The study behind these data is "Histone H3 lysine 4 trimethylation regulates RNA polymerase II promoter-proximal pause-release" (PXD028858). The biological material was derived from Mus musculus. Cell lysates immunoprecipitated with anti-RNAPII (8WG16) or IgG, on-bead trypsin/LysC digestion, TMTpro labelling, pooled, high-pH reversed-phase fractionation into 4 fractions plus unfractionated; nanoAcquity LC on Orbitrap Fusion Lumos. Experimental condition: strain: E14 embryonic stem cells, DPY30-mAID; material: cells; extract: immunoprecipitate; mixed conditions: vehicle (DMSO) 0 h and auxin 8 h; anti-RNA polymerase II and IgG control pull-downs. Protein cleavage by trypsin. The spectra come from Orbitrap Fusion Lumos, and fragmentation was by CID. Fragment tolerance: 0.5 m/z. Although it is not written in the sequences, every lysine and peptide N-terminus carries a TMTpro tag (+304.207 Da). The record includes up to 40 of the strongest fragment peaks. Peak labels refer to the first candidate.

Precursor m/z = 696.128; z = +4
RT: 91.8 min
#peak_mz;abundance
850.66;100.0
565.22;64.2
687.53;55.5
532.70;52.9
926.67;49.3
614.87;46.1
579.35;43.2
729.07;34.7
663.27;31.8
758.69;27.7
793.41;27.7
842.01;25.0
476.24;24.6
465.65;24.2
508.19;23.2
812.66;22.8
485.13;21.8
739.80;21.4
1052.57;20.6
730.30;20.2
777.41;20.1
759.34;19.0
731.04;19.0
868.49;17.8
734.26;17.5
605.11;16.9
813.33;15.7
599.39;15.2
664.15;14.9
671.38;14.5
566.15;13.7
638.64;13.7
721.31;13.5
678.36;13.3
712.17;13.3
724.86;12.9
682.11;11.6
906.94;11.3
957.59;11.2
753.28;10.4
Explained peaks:
y(13)(2+)	850.66
y(3)	565.22
b(14)(2+)	926.67
y(9)(2+)	614.87
y(8)(2+)	579.35
y(11)(2+)	729.07
y(5) or y(12)(2+)	793.41
y(6)(2+)	465.65
y(2)	508.19
b(16)(2+)	1052.57
b(11)(2+)	777.41
b(5)	868.49
y(14)(3+)	605.11
b(12)(2+)	813.33
y(10)(2+)	671.38
y(3) iso1	566.15
b(4)	721.31
y(4)	678.36
y(14)(2+)	906.94
y(15)(2+)	957.59
Plausible peptides:
1. TEVSFTLNEDLANIHDIGGK (very strong)
Modified residues: only the fixed ones
Monoisotopic mass: 2780.4842 Da
Share of listed intensity explained: 56%
Backbone bonds with an ion: 12 of 19
Protein match: General transcription factor IIF subunit 2 (Gtf2f2, Q8R0A0)
Position in protein: 52-71
Protein's organism: Mus musculus
Neutral mass: 2780.483 Da